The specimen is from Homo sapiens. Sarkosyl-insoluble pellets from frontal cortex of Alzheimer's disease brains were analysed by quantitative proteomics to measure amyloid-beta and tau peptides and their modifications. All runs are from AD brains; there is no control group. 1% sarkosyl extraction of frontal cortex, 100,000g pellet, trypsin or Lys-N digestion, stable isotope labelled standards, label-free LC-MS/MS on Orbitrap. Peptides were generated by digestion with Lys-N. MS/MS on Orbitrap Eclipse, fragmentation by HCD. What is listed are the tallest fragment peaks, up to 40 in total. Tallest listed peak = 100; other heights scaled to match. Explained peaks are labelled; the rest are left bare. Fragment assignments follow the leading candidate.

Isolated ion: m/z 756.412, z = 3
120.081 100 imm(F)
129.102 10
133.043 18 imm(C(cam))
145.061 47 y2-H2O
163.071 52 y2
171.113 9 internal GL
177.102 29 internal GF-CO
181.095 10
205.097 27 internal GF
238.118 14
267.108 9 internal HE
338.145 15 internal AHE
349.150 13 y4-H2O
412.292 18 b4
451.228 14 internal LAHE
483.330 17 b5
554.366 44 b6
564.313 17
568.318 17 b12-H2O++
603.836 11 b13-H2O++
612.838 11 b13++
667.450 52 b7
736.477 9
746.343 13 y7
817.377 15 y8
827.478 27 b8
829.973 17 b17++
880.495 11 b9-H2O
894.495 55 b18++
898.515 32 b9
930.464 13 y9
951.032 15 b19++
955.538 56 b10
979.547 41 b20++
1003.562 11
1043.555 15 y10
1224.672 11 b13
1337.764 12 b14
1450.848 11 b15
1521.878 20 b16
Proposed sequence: KGLIAAIC[+57.0215]AGPTALLAHEIGFGS
Assignment confidence: confident, 99%
Modifications: carbamidomethylation on C8
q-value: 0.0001
Taxon: Homo sapiens
Precursor neutral mass: 2266.214 Da
Order not fixed by the main ion series: K1-I4, P11-A13, G22-S23